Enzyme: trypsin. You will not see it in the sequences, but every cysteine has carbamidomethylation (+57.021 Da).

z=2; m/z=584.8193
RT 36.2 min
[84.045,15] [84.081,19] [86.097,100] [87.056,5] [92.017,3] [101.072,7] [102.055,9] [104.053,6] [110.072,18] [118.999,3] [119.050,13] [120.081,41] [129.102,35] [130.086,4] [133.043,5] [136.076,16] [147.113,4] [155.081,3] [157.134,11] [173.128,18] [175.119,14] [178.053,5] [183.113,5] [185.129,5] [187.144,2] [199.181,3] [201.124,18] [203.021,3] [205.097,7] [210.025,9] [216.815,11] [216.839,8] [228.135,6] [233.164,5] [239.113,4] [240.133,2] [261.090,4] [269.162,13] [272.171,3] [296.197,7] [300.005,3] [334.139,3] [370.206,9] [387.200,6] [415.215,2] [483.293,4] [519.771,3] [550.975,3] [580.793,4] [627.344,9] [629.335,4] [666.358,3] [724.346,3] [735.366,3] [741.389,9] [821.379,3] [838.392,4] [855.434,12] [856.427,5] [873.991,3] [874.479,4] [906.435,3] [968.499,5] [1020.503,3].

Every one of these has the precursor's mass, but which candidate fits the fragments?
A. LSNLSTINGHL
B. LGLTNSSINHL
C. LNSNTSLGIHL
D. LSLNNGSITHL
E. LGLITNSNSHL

Answer: D
The number of matched b and y ions is 4 for A, 1 for B, 2 for C, 8 for D and 1 for E.

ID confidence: confident, 99%
Assignments: 86.10 -> Imm-L/I, 87.06 -> Imm-N, 110.07 -> Imm-H, 173.13 -> a2+, 183.11 -> b2-H2O+, 201.12 -> b2+, 228.14 -> internal LN, 239.11 -> internal TH, 269.16 -> y2+, 296.20 -> b3-H2O+, 370.21 -> y3+, 483.29 -> y4+, 519.77 -> y10-NH3++, 627.34 -> y6+, 741.39 -> y7+, 838.39 -> y8-NH3+, 855.43 -> y8+, 968.50 -> y9+, 1020.50 -> b10-NH3+